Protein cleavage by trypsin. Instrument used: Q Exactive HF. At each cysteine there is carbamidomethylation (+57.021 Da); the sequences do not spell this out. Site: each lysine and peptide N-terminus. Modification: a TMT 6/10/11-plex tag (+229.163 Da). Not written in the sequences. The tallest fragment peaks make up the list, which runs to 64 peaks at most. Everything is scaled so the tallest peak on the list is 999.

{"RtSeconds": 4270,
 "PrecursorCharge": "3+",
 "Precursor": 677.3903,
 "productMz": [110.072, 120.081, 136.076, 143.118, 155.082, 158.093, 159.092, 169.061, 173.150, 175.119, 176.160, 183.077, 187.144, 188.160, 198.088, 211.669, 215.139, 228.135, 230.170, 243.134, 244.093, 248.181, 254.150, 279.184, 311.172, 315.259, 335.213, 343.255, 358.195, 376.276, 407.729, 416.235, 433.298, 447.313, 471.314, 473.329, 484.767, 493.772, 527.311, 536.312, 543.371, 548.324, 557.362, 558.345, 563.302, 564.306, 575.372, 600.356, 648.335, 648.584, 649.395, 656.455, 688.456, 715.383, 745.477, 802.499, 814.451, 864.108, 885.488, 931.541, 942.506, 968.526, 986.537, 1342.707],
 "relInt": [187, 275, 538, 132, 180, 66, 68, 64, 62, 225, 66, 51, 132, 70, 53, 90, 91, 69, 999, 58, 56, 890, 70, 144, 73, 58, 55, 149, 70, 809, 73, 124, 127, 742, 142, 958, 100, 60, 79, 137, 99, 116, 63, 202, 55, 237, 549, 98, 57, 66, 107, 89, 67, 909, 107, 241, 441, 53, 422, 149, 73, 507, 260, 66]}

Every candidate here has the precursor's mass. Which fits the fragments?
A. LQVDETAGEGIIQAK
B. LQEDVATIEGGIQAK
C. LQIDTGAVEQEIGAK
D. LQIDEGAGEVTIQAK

B.

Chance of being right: 0.99
Fragment matches: 187.14 [TI-CO internal] | 215.14 [TI internal] | 228.14 [GGI internal] | 230.17 [intact tag] | 243.13 [IE internal] | 244.09 [EGG internal] | 315.26 [a1] | 343.26 [b1] | 376.28 [y1] | 447.31 [y2] | 471.31 [b2] | 557.36 [y3-H2O] | 558.35 [y3-NH3] | 575.37 [y3] | 600.36 [b3] | 688.46 [y4] | 715.38 [b4] | 745.48 [y5] | 802.50 [y6] | 814.45 [b5] | 885.49 [b6] | 931.54 [y7] | 968.53 [b7-H2O] | 986.54 [b7] | 1342.71 [b11]